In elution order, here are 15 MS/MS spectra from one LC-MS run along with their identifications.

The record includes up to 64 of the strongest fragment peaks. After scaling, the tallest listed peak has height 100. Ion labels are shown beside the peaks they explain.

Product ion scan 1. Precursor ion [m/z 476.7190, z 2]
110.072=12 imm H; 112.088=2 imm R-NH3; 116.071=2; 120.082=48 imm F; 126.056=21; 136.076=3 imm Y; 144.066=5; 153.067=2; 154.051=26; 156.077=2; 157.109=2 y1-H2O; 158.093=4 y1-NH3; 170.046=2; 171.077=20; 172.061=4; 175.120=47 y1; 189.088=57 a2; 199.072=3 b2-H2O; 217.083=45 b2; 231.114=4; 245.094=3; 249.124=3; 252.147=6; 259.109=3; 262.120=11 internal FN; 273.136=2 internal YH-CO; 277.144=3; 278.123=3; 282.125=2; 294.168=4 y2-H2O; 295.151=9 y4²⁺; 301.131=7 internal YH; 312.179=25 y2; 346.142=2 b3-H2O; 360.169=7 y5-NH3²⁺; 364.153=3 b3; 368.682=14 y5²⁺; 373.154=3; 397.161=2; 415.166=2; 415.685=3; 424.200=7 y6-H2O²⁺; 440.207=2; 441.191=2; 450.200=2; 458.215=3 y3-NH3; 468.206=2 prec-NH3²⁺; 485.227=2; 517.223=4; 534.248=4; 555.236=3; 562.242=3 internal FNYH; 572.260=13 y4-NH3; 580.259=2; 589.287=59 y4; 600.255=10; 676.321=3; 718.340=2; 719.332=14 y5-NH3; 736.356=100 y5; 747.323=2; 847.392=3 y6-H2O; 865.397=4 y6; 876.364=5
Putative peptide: SEFNYHR, 0.98

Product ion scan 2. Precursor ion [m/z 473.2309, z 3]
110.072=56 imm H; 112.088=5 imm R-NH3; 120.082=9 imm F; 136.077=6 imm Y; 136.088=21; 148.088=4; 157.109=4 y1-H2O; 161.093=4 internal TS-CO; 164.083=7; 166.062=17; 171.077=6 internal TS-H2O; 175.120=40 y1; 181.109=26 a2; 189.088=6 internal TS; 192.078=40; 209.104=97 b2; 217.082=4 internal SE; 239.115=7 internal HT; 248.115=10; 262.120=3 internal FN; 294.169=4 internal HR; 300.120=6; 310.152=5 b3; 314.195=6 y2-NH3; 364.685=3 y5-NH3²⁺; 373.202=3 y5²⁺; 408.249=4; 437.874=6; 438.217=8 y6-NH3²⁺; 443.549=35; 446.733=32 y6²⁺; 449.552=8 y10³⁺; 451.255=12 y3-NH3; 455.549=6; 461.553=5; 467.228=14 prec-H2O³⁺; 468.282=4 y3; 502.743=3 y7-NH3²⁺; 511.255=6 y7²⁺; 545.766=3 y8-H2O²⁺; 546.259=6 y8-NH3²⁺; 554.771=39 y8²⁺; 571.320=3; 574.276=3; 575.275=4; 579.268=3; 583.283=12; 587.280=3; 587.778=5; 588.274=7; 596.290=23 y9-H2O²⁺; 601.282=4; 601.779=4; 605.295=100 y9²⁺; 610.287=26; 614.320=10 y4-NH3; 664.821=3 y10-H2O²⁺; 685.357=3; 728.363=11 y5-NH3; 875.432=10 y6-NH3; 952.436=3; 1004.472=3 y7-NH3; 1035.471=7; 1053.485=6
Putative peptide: AHTSEFNYHRR, 0.99

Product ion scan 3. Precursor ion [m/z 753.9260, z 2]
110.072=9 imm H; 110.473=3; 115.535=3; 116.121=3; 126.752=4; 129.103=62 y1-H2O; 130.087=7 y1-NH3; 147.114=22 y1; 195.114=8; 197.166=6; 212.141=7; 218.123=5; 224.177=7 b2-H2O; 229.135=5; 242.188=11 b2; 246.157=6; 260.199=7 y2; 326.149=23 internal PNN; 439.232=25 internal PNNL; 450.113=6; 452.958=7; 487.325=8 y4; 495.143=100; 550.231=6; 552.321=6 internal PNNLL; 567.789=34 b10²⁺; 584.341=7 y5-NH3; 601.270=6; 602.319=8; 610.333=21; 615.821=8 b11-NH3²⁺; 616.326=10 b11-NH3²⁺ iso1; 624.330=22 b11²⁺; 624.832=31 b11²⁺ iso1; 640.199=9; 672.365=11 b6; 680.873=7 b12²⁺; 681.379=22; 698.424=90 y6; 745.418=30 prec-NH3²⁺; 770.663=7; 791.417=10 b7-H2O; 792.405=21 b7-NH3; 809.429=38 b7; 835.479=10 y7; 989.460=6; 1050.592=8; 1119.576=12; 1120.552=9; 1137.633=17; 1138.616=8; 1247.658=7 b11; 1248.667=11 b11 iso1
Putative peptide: KLQSTNHPNNLLK, 0.99

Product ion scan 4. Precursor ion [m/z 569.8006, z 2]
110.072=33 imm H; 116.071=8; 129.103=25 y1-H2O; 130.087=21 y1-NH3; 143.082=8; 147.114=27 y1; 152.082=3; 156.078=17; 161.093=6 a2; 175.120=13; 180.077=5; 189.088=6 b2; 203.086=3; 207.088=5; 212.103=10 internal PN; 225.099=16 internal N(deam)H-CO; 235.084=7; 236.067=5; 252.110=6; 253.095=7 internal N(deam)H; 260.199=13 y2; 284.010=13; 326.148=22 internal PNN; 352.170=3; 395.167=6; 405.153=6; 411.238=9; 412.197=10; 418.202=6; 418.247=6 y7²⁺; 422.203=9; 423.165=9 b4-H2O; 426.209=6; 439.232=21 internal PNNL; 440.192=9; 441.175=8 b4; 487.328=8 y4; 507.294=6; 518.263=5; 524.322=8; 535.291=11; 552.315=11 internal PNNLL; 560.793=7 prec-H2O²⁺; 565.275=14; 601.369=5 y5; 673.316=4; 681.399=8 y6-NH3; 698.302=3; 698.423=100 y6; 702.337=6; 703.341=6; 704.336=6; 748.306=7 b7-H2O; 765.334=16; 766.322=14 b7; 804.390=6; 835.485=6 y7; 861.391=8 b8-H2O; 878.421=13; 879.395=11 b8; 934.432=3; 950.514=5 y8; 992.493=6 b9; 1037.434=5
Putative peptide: STN(deam)HPNNLLK, 0.99

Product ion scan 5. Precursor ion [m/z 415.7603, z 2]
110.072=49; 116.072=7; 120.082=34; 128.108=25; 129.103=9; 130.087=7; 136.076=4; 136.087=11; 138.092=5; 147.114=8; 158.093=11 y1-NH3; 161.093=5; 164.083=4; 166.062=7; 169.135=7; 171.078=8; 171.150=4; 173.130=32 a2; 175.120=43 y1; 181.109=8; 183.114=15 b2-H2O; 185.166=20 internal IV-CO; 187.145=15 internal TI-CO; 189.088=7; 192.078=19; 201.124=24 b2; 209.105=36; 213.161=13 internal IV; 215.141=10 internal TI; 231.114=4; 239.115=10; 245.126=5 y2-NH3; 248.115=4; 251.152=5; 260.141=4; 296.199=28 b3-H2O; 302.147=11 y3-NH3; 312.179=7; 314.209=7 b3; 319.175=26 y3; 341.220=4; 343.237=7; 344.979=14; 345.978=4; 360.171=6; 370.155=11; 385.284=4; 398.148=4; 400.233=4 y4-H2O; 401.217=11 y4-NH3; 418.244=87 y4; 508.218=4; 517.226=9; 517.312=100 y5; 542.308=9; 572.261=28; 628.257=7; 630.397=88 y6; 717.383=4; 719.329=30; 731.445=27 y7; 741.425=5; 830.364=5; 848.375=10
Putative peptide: VTIVVGSR, 0.99

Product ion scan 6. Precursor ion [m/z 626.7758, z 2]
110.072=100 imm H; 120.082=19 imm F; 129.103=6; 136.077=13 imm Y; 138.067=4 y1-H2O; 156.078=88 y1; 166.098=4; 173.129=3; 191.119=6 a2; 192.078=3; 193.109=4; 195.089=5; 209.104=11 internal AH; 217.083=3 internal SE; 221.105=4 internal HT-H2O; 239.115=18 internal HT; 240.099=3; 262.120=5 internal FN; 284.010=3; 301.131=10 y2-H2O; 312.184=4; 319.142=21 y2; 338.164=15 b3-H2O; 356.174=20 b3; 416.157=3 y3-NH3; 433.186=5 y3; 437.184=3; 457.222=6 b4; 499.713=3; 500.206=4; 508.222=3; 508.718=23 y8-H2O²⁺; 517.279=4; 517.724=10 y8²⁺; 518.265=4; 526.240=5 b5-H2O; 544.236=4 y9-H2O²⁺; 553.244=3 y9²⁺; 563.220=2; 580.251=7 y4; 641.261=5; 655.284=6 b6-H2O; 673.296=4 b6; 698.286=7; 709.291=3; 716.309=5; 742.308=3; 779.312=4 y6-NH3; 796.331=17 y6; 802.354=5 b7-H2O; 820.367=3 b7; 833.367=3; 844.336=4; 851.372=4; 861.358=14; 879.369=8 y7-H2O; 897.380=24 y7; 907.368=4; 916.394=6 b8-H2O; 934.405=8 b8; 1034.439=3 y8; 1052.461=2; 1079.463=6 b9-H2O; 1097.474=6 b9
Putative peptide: FAHTSEFNYH, 0.99

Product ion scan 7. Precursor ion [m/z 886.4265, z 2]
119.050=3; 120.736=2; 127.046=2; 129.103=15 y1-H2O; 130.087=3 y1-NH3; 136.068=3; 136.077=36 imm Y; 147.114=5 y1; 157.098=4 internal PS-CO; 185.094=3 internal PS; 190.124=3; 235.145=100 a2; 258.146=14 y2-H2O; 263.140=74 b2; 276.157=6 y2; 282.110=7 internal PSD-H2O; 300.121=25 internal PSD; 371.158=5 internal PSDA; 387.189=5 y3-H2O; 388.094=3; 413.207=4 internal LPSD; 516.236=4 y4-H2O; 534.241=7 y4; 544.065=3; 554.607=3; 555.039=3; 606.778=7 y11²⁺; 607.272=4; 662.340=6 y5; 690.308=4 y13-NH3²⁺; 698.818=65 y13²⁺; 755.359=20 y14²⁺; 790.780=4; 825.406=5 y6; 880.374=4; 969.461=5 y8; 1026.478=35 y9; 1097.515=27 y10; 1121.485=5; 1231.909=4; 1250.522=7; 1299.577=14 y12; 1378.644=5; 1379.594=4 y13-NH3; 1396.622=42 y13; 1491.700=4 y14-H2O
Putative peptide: YVLPSDAGGSYKEEEK, 0.99

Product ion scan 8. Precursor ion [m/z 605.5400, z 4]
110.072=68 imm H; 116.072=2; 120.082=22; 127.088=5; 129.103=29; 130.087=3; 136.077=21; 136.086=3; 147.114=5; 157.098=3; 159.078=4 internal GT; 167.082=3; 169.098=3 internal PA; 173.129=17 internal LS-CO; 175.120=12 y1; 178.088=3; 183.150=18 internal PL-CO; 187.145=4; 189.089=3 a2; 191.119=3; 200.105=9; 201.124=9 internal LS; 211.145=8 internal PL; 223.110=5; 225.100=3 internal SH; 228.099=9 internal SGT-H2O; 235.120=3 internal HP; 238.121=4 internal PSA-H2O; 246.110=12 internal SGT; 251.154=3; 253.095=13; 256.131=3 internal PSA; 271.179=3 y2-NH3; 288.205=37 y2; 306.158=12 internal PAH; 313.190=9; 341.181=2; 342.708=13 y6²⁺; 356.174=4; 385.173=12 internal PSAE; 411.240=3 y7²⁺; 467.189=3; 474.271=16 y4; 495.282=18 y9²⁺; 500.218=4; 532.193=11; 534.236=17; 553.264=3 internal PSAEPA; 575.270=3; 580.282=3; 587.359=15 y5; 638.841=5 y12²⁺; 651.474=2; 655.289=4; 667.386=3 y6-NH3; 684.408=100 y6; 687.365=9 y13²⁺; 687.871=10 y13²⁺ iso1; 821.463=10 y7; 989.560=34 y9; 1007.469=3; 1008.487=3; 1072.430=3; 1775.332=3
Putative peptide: SESHSGTLSC(cam)PSAEPAHPLGELR, 0.90

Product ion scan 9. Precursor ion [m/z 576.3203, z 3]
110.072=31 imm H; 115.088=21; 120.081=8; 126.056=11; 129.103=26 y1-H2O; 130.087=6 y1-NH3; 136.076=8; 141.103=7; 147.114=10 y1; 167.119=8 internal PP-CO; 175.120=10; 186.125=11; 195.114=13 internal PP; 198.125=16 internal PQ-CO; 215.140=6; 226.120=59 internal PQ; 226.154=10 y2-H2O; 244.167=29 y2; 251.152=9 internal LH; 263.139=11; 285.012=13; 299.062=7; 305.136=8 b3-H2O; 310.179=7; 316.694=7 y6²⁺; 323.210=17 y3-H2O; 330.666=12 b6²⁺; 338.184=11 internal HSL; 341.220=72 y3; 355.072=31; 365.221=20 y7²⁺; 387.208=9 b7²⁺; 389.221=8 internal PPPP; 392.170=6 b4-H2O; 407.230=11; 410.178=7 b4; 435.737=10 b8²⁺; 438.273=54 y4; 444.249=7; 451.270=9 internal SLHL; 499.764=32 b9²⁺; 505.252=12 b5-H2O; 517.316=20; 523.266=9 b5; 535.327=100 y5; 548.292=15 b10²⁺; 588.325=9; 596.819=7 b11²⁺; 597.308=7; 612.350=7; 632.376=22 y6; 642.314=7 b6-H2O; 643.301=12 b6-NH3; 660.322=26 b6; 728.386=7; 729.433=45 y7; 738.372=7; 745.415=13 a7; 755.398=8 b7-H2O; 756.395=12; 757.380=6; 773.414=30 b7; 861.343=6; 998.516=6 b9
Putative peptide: ANHSLHLPQPPPPPPK, 0.99

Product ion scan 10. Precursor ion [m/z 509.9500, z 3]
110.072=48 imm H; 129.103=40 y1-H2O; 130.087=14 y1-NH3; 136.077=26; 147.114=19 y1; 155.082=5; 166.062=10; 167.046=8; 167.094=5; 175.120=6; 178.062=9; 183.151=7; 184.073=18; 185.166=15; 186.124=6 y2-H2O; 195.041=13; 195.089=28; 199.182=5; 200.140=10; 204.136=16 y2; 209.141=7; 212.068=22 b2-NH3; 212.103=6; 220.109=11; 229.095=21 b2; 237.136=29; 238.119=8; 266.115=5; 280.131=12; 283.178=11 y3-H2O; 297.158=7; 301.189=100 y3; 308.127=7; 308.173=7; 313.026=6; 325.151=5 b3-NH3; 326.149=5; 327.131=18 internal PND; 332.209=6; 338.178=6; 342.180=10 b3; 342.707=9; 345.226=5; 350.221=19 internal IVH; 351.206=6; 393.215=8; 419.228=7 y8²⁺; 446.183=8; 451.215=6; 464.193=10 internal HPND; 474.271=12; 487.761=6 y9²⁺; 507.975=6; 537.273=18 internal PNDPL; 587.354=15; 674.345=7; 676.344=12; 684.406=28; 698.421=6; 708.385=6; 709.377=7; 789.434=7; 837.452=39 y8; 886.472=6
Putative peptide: NNIIVHPNDPLPGK, 0.99

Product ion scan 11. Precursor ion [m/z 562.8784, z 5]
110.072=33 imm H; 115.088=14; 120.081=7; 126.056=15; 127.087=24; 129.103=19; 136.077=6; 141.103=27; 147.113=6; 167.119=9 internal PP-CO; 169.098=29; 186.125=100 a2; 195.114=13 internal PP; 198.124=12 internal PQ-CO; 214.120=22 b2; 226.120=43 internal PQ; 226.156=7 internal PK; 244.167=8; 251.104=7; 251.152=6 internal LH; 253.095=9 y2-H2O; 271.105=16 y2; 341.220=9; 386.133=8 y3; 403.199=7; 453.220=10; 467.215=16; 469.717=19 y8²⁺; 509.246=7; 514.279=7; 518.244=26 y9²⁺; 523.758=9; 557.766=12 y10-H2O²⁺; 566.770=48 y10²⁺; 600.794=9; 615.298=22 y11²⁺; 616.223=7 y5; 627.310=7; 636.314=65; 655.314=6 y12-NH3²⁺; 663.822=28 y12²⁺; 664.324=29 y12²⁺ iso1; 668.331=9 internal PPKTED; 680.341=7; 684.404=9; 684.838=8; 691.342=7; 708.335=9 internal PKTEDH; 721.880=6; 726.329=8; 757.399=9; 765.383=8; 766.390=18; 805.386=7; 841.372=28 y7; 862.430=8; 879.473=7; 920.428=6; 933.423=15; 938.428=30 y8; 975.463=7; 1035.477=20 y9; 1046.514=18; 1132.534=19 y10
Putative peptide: NVASDANHSLHLPQPPPPPPKTEDHD, 0.90

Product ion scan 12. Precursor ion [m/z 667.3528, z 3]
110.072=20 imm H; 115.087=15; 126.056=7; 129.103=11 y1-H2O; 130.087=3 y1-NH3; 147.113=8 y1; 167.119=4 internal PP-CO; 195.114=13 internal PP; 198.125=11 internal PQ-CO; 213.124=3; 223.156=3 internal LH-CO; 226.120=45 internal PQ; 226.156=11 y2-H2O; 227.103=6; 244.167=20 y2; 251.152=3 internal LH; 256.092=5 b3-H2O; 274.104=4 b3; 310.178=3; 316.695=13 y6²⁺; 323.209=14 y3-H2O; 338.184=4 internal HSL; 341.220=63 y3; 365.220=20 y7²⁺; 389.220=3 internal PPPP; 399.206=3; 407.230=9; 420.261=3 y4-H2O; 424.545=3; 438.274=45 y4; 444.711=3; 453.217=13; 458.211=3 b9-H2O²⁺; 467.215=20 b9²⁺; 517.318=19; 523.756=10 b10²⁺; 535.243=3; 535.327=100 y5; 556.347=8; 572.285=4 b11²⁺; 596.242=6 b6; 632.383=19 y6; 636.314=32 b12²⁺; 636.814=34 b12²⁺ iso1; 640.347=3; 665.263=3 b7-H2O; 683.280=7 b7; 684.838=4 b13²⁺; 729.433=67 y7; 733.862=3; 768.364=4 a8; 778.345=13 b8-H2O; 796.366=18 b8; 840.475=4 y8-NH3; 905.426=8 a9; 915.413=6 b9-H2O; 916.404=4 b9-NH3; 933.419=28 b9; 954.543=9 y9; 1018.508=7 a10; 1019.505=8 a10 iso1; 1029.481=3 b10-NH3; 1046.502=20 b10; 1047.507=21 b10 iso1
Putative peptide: ASDANHSLHLPQPPPPPPK, 0.99

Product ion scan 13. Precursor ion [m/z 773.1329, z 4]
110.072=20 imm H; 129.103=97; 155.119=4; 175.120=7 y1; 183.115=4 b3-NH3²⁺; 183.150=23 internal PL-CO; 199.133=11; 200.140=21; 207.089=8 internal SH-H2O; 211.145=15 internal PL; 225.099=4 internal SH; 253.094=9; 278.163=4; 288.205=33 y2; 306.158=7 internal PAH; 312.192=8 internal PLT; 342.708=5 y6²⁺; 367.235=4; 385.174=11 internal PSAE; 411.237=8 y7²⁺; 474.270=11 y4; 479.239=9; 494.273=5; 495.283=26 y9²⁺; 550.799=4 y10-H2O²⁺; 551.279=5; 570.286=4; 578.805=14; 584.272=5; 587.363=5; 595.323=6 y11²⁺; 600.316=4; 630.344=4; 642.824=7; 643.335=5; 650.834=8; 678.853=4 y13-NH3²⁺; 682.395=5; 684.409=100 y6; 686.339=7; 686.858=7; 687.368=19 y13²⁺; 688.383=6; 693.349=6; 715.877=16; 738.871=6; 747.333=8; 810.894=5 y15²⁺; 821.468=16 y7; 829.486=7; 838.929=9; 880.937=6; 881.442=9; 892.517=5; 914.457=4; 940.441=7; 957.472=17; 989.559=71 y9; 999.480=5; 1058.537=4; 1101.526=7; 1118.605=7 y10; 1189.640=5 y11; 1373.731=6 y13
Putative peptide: (carb)-KPLTSTSESHSGTLSC(cam)PSAEPAHPLGELR, 0.90

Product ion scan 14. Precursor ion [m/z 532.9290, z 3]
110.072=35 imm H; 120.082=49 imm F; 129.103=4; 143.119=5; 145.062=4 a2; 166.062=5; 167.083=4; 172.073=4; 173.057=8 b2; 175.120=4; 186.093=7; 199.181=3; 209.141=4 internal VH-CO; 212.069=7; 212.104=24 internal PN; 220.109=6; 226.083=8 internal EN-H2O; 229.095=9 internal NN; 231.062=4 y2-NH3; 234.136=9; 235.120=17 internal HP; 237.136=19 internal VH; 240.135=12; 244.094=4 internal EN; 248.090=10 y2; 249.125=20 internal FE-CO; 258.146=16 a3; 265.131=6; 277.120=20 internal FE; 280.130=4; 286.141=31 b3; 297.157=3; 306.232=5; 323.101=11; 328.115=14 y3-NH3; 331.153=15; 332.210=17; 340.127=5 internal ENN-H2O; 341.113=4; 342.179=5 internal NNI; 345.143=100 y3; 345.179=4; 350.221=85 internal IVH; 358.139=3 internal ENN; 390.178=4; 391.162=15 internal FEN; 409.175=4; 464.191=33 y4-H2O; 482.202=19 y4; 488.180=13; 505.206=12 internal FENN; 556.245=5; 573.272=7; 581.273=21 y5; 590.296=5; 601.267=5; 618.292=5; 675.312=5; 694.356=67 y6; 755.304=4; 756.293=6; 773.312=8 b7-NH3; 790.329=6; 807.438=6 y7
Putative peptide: DGIFENNIIVHPND, 0.99

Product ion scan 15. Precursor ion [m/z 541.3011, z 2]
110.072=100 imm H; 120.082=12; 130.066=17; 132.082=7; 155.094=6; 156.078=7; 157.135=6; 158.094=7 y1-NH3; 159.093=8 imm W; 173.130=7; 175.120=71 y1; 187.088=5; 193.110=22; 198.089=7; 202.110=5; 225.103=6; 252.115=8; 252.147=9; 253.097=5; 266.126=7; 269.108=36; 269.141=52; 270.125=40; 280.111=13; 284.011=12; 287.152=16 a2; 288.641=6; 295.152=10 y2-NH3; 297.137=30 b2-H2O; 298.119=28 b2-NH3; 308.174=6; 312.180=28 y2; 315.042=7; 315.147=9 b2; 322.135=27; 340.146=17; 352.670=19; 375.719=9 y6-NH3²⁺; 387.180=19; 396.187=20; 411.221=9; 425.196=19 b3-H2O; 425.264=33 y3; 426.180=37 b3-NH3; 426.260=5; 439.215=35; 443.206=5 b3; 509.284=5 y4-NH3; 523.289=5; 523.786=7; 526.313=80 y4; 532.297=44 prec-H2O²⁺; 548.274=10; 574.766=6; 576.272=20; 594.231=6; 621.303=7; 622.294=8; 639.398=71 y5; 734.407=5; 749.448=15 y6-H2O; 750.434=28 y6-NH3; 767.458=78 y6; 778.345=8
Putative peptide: QWQLTLHR, 0.99

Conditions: Sample organism: Homo sapiens. Fragmented using HCD.